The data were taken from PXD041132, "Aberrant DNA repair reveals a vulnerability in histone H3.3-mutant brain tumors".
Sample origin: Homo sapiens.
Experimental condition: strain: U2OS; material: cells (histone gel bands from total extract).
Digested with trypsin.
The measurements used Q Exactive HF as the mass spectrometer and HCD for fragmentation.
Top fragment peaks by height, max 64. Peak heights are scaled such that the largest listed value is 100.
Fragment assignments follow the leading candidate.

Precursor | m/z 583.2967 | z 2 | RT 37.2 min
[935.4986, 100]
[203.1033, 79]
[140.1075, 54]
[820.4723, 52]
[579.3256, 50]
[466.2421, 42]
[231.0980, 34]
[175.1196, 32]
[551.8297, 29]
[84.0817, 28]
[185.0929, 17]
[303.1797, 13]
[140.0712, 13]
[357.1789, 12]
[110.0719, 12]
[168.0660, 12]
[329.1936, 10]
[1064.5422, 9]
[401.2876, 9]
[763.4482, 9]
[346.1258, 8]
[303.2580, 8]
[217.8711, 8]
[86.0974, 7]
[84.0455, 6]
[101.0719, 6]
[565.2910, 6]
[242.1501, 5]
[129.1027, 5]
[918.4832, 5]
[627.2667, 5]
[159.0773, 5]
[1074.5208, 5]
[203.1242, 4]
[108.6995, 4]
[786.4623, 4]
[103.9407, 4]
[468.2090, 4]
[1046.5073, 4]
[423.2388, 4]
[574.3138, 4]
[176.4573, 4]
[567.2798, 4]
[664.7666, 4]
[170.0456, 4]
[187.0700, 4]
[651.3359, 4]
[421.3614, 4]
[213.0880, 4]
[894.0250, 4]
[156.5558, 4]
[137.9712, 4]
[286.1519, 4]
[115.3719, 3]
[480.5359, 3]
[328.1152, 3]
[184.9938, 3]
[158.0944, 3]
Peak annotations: 175.1196: y(1)+ +R, 303.1797: y(2)+ +Q, 466.2421: y(3)+ +Y, 579.3256: y(4)+ +I, 763.4482: y(5)+ +K[Propionyl], 820.4723: y(6)+ +G, 935.4986: y(7)+ +D, 1064.5422: y(8)+ +E, 231.0980: b(2)+ +TE, 346.1258: b(3)+ +D, 158.0944: y(1)-NH3+, 286.1519: y(2)-NH3+, 213.0880: b(2)-H2O+, 328.1152: b(3)-H2O+, 203.1033: a(2)+, 242.1501: internal GK[Propionyl], 357.1789: internal DGK[Propionyl], 84.0455: imm(E-H2O), 86.0974: imm(L/I), 101.0719: imm(Q)
Match: TEDGK[Propionyl]IYQR - 0.90
Modifications: propionylation on K5
Formula: C50H80N14O18
Monoisotopic mass: 1164.5775 Da
Share of listed intensity explained: 61%
Backbone bonds with an ion: 8 of 8
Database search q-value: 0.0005
Protein match: Succinate dehydrogenase [ubiquinone] flavoprotein subunit, mitochondrial (SDHA, P31040)
Species: Homo sapiens
Measured neutral mass: 1164.579 Da
Order not fixed by the main ion series: none